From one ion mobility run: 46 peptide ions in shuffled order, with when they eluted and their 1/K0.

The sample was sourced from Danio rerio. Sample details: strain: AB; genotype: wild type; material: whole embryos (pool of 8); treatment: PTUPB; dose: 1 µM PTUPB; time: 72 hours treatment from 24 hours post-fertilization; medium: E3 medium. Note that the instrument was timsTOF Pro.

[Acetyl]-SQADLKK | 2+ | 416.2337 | 18.8 min | 0.761
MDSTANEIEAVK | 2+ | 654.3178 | 43.2 min | 0.909
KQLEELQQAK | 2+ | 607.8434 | 21.8 min | 0.914
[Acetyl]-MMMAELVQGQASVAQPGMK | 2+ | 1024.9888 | 64.8 min | 1.250
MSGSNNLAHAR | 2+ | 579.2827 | 18.6 min | 0.899
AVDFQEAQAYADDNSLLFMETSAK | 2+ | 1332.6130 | 66.3 min | 1.313
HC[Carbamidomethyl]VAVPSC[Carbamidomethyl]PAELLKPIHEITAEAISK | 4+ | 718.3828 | 68.9 min | 0.904
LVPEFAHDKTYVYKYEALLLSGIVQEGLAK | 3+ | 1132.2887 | 69.4 min | 1.096
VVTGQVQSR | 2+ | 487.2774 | 18.6 min | 0.786
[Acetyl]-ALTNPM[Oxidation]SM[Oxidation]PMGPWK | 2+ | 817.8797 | 47.8 min | 1.009
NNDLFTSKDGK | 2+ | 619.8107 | 23.5 min | 0.898
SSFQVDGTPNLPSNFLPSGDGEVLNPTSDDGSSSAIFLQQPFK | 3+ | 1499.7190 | 66.7 min | 1.133
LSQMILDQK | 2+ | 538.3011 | 32.5 min | 0.834
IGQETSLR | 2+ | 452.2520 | 21.9 min | 0.779
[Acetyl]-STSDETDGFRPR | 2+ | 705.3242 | 26.0 min | 0.926
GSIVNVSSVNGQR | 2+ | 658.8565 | 29.1 min | 0.903
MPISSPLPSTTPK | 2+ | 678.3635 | 56.0 min | 0.954
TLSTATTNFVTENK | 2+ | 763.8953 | 51.4 min | 0.995
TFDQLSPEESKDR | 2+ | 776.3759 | 26.8 min | 1.006
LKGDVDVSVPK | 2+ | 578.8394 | 28.0 min | 0.870
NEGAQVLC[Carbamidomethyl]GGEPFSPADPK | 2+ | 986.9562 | 53.8 min | 1.091
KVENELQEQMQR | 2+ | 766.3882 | 26.0 min | 0.960
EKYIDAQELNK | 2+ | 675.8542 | 26.3 min | 0.921
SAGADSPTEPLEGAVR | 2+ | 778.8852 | 47.4 min | 0.952
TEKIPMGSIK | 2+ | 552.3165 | 27.9 min | 0.851
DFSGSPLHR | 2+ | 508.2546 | 25.8 min | 0.820
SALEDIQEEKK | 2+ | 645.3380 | 24.7 min | 0.945
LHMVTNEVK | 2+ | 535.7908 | 24.4 min | 0.842
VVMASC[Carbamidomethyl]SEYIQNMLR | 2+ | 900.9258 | 64.8 min | 1.071
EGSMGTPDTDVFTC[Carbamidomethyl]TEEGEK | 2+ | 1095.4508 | 48.9 min | 1.148
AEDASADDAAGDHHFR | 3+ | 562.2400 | 20.4 min | 0.781
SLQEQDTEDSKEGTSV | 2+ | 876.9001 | 23.2 min | 1.016
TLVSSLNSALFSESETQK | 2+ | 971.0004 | 66.8 min | 1.115
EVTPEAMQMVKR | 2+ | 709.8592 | 62.8 min | 0.993
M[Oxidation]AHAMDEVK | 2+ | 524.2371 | 18.5 min | 0.857
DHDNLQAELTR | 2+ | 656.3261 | 28.0 min | 0.919
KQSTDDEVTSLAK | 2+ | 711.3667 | 24.4 min | 0.964
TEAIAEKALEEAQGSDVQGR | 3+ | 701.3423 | 61.3 min | 0.941
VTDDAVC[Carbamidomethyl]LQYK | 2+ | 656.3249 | 46.8 min | 0.918
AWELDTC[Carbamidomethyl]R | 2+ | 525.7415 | 31.8 min | 0.831
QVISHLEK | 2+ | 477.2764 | 21.6 min | 0.817
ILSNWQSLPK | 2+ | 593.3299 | 60.1 min | 0.870
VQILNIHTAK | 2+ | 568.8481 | 32.0 min | 0.889
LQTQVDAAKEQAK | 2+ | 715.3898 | 21.0 min | 1.000
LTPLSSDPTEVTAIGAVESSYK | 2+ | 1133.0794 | 61.5 min | 1.198
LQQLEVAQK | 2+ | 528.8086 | 26.5 min | 0.824